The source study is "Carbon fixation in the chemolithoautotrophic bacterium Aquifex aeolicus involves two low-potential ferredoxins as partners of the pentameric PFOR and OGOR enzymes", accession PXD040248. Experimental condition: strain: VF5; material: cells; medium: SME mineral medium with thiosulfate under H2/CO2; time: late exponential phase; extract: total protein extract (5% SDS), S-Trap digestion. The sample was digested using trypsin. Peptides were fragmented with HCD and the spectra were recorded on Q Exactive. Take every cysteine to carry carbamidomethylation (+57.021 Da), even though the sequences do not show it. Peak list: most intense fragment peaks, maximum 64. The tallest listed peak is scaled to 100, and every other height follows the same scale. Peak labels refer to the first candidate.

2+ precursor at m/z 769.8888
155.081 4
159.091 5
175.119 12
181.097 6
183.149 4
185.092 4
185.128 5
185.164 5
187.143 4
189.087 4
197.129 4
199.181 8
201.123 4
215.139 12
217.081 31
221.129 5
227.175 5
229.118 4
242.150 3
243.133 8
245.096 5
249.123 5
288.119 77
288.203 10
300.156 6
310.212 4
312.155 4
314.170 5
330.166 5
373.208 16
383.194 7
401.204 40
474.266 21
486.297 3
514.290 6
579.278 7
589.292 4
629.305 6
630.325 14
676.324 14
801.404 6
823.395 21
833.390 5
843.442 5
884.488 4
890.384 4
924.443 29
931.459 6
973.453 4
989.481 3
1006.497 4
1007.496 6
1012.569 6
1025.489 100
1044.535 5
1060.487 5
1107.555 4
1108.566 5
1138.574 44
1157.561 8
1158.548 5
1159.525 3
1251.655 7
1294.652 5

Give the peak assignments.
175.12 = y1, 185.13 = int(AL), 187.14 = int(IT-CO), 189.09 = a2, 197.13 = int(IT-H2O), 199.18 = int(LI-CO), 215.14 = int(IT), 217.08 = b2, 221.13 = int(TF-CO), 227.18 = int(LI), 243.13 = int(EI), 249.12 = int(TF), 288.12 = b3, 288.20 = y2, 300.16 = int(DAL), 373.21 = a4, 383.19 = b4-H2O, 401.20 = b4, 474.27 = y4, 514.29 = b5, 589.29 = y5, 676.32 = y6, 823.40 = y7, 924.44 = y8, 1025.49 = y9, 1138.57 = y10, 1251.66 = y11

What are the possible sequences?
1. TDALITTFSDGEIR (99%)

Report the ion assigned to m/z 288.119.
The ion b3 gives the peak at m/z 288.119; it corresponds to the first 3 residues (TDA), charge 1+.

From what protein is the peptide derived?
Ribose-phosphate pyrophosphokinase (prs, O67556), residues 28 to 41.

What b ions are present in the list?
b2, b3, b4 and b5.

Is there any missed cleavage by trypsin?
It has none.